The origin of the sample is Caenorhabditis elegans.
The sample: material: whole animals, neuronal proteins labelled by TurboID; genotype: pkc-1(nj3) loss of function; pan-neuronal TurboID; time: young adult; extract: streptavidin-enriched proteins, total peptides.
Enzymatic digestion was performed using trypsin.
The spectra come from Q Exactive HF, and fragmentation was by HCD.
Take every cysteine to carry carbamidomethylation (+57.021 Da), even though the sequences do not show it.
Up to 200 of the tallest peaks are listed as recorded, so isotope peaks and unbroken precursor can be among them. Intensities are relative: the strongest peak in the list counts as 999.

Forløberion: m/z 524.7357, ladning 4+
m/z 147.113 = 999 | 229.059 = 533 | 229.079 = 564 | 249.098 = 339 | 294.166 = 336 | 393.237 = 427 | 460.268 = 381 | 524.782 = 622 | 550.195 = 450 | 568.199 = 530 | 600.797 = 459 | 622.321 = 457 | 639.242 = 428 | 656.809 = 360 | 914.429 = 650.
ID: EHGEDAQESAKEYFEQAK
P(correct): 0.90
Mods: none
Chemical formula: C89H130N24O35
Precursor mass error: +0.3 ppm
Share of listed intensity explained: 62%
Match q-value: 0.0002
Organism: Caenorhabditis elegans
Order taken from the database: E1-D5, Q7-E8, S9-K11, E12-Y13, F14-A17
Assignments: 147.11 y1, 622.32 y5, 914.43 y7, 600.80 y10 2+, 568.20 b5, 639.24 b6, 656.81 y11-NH3 2+, 249.10 b2-H2O, 550.20 b5-H2O